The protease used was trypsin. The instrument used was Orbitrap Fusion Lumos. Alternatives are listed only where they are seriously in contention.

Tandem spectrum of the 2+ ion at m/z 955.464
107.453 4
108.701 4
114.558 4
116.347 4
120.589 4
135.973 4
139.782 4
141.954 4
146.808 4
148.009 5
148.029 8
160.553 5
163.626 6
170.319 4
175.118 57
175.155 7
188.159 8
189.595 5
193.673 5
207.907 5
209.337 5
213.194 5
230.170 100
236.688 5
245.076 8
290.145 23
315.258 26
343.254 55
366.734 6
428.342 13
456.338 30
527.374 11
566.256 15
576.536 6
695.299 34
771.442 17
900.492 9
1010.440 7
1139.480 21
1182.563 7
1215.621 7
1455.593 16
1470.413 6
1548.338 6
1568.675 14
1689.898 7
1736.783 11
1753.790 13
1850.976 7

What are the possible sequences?
(tmt)-LIAEDESLDEFEDR
Probability: 99%

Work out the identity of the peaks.
- y1+, 175.118
- y2+, 290.145
- y4+, 566.256
- y5+, 695.299
- y8+, 1010.440
- y9+, 1139.480
- b1+, 343.254
- b2+, 456.338
- b3+, 527.374
- b5+, 771.442
- b6+, 900.492
- b9+, 1215.621
- a1+, 315.258
- a2+, 428.342
- int. ED, 245.076
- cleaved tag, 230.170